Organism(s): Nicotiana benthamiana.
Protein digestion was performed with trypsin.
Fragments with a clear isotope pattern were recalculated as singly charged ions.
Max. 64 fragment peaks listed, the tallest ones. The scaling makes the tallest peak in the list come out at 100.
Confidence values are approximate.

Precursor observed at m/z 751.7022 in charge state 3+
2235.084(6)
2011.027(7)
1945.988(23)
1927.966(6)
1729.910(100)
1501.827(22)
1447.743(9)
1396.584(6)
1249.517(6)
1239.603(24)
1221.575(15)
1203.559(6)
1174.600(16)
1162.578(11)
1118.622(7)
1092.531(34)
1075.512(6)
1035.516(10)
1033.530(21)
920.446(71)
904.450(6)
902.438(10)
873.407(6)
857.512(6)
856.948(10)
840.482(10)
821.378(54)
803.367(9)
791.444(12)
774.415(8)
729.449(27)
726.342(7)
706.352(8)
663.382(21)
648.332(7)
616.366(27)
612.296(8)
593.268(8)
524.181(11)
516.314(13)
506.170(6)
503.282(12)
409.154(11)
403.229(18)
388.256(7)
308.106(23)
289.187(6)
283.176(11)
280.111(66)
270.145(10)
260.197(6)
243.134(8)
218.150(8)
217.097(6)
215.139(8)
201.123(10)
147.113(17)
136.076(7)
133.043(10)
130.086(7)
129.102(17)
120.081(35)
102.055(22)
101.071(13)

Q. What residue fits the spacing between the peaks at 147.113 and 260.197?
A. The gap equals 113.084 and corresponds to leucine or isoleucine (L/I), which has a residue mass of 113.084.

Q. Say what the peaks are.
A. 147.113: y1 +K; 260.197: y2 +L; 388.256: y3 +Q; 503.282: y4 +D; 616.366: y5 +L; 729.449: y6 +I; 857.512: y7 +Q; 1118.622: y9 +NF; 1447.743: y12 +AEE; 1729.910: y15 +PGK; 1945.988: y17 +TD; 308.106: b2 +C[Carbamidomethyl]F; 409.154: b3 +T; 524.181: b4 +D; 1249.517: b11; 1396.584: b12 +F; 129.102: y1-H2O; 130.086: y1-NH3; 840.482: y7-NH3; 856.948: y15-NH3²⁺; 1927.966: y17-H2O; 506.170: b4-H2O; 133.043: a1; 280.111: a2; 283.176: int. PGK; 612.296: int. PGKAEE; 101.071: imm. Q; 102.055: imm. E; 120.081: imm. F

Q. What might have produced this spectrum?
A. C[Carbamidomethyl]FTDPGKAEENFQILDQLK
Confidence in the match: near certain, 99%